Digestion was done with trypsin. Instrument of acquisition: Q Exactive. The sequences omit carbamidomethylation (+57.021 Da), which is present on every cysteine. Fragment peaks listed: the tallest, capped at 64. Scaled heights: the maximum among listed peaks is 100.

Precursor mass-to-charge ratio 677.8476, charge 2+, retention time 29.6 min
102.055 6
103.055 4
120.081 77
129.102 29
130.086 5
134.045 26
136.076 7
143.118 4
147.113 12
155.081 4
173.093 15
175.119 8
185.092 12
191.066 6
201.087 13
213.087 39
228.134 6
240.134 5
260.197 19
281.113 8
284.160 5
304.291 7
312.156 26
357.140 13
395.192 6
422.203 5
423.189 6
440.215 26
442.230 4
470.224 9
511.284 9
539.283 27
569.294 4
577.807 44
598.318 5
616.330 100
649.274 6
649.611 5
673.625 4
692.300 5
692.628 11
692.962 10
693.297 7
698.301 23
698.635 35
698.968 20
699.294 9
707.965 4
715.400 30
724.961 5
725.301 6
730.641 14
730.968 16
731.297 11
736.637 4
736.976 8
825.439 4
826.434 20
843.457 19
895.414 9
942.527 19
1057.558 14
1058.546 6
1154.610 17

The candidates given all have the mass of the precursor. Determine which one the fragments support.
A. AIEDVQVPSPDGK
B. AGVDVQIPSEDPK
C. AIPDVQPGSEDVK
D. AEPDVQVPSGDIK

D fits best. A count of matched b and y ions gives 1 for A, 3 for B, 1 for C and 10 for D.

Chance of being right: 99%
Fragment ions:
- 102.055: imm E
- 129.102: y1-H2O
- 130.086: y1-NH3
- 147.113: y1
- 173.093: a2
- 201.087: b2
- 260.197: y2
- 284.160: internal VPS
- 312.156: internal PDV
- 357.140: internal PSGD
- 440.215: internal PDVQ
- 442.230: internal DVQV
- 470.224: internal PSGDI
- 539.283: internal PDVQV
- 569.294: y11-NH3^2
- 577.807: y11^2
- 598.318: y6-H2O
- 616.330: y6
- 715.400: y7
- 826.434: y8-NH3
- 843.457: y8
- 942.527: y9
- 1057.558: y10
- 1154.610: y11